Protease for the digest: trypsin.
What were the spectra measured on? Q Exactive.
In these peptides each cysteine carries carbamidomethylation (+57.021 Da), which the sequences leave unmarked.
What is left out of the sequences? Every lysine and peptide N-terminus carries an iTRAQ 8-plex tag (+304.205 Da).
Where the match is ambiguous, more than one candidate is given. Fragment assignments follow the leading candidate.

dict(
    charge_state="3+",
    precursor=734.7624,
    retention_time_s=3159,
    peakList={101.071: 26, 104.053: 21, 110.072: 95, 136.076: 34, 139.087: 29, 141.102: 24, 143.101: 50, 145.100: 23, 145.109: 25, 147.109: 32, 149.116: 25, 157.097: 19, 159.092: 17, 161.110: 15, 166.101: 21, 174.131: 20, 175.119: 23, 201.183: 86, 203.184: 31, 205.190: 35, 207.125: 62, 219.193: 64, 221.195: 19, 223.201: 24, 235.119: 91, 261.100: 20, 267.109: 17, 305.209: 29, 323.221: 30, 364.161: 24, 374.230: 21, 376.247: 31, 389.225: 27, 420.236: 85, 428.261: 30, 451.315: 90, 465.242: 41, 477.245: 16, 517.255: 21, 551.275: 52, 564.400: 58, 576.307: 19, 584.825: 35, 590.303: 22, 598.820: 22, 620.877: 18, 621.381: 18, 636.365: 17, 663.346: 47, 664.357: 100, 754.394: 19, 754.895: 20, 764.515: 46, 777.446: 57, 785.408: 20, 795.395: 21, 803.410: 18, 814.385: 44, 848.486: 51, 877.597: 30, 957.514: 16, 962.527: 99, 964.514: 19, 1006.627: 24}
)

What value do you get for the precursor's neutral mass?
Taking the proton mass 1.00728 off the m/z and then multiplying by 3 gives 2201.265 Da.

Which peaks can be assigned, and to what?
y1+	451.315
y2+	564.400
y4+	764.515
y5+	877.597
y6+	1006.627
y8++	620.877
b1+	420.236
b2+	551.275
b3+	664.357
b4+	777.446
b5+	848.486
b6+	962.527
b8++	598.820
b9++	663.346
b8-NH3++	590.303
b11-H2O++	754.394
b11-NH3++	754.895
a3+	636.365
int. PH-CO	207.125
int. PH	235.119
int. HE	267.109
int. PHE	364.161
int. PHEL	477.245
imm M	104.053
imm H	110.072
intact tag	305.209
y8++ 13C	621.381

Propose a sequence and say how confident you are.
DMLLANPHELSLLK
Confidence in the match: 99%

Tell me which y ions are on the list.
y1, y2, y4, y5, y6 and y8.

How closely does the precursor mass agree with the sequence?
Calculated m/z 734.7641 implies an error of -2.3 ppm.